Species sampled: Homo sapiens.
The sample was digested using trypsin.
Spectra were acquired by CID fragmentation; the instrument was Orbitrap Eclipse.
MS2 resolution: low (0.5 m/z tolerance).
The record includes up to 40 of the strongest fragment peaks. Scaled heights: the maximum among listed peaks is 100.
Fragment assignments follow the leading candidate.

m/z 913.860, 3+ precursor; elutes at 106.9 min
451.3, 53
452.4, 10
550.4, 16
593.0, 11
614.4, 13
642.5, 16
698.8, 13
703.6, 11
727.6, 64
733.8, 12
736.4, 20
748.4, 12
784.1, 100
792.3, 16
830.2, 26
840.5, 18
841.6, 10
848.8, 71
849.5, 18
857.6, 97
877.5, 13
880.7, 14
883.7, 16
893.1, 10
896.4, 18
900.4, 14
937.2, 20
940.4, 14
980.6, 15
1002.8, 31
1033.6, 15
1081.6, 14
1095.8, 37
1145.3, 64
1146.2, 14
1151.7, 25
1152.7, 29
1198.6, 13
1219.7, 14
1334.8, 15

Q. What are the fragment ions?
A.
mz,ion
1145.3,b20^2
451.3,y1
1095.8,b19^2
1002.8,b17^2
1152.7,y20-18^2
830.2,b14^2
937.2,b16-18^2
736.4,y4
849.5,y5
550.4,y2
792.3,b4
1334.8,b10
1033.6,b7
980.6,y6
1081.6,y7
880.7,b15^2 or y15-18^2
1219.7,b9
703.6,y11^2
452.4,y1 isotope

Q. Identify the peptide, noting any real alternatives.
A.
* (tmtpro)-LNLFIGASVDPAGVTMIDAVK(tmtpro)	99%

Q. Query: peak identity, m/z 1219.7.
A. mz=1219.7; ion=b9; description=the first 9 residues (LNLFIGASV), charge 1+

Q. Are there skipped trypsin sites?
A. No site was missed.

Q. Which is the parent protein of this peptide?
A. E3 ubiquitin-protein ligase UBR4 (UBR4, Q5T4S7), residues 2401 to 2421.